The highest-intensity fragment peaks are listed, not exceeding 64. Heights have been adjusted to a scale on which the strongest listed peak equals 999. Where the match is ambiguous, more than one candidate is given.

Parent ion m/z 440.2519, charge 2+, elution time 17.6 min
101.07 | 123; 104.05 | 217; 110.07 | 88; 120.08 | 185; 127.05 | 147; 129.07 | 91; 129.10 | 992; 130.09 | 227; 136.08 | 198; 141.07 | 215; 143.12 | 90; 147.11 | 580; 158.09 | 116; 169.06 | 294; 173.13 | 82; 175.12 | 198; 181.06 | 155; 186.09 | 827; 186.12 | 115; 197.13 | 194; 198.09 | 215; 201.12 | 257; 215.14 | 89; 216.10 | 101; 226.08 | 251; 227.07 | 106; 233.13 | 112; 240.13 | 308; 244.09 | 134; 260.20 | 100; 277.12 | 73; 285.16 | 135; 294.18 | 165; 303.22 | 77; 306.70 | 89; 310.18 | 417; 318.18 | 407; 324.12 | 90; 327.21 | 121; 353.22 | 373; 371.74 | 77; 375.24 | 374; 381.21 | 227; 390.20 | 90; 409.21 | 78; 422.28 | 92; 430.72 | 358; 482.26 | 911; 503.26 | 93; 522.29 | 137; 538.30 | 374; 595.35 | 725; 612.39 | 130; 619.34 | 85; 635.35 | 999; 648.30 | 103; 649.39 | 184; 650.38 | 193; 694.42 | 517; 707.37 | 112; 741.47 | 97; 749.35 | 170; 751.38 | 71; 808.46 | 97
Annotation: 147.11 y1 +K; 310.18 y2 +Y; 381.21 y3 +A; 482.26 y4 +T; 595.35 y5 +I; 694.42 y6 +V; 808.46 y7 +N; 186.09 b2 +AN; 285.16 b3 +V; 129.10 y1-H2O; 130.09 y1-NH3; 169.06 b2-NH3; 158.09 a2; 136.08 Y immonium
Assignment: ANVITAYK
Probability: 99%
Calculated mass: 878.4862 Da | Error: +3.5 ppm | Cleavages seen: 7 of 7 | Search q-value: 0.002 | Source protein: Endothelin-converting enzyme 1 (Celly_1578, F0RA58) | Protein's organism: Cellulophaga lytica | Precursor neutral mass: 878.489 Da | Cleavage: one end was not made by the enzyme

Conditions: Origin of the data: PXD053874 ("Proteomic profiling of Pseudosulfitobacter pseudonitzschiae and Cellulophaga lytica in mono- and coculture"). The study's record names Cellulophaga lytica and Pseudosulfitobacter pseudonitzschiae. Sample conditions: material: cells from agar colonies; medium: RMAR agar (1.2% agar). The protein sample was treated with trypsin for digestion. MS instrument: Orbitrap Exploris 480 | fragmentation: HCD.